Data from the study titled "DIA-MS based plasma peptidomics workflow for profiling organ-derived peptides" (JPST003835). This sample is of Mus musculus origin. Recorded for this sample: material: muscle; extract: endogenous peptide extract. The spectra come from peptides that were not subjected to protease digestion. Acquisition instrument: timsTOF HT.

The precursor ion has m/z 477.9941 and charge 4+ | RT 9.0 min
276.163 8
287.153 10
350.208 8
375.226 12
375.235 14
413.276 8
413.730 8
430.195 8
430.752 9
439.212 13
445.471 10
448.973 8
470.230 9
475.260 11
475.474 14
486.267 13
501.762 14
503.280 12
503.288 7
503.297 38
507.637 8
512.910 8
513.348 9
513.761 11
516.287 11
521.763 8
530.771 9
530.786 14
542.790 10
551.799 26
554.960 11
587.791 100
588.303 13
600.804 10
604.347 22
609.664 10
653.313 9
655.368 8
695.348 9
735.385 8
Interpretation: QRRVYGQGGGDMTQTRV (high)
PTMs: none
Formula: C77H129N29O26S
Monoisotopic mass: 1907.9384 Da
Mass error: +4.6 ppm
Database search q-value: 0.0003
Explained peaks:
y_3 375.235
a_3 413.276
y_4-NH3 486.267
b_9²⁺ 501.762
y_4 503.297
b_10-NH3²⁺ 521.763
b_11²⁺ 587.791
y_5 604.347
b_12²⁺ 653.313
y_6 735.385